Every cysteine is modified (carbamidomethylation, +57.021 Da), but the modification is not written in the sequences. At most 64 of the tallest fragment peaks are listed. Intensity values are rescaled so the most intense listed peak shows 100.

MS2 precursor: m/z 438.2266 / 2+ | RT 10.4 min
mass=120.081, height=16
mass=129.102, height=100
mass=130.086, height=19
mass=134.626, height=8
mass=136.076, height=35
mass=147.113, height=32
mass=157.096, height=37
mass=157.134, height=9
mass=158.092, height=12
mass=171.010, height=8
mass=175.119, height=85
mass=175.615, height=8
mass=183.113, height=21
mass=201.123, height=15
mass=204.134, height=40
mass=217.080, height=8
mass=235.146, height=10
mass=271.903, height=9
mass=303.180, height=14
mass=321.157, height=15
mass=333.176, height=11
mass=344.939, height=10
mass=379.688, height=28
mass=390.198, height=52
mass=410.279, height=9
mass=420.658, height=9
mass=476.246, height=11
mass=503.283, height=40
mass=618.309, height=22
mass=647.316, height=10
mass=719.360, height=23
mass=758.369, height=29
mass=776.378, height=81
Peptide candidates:
1. VGTDIGEGK | confident, 99%
Chemical formula: C36H62N10O15 | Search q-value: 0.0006 | Order taken from the database: none
Explained peaks: a2+ 129.102; y8+ 776.378; y4+ 390.198; y5+ 503.283; y2+ 204.134; b2+ 157.096; y1+ 147.113; y8-H2O+ 758.369; y8-H2O++ 379.688; y7+ 719.360; y6+ 618.309; y1-NH3+ 130.086; y3+ 333.176; internal-TD 217.080

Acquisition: The protease here was trypsin. Instrument for these spectra: Q Exactive HF.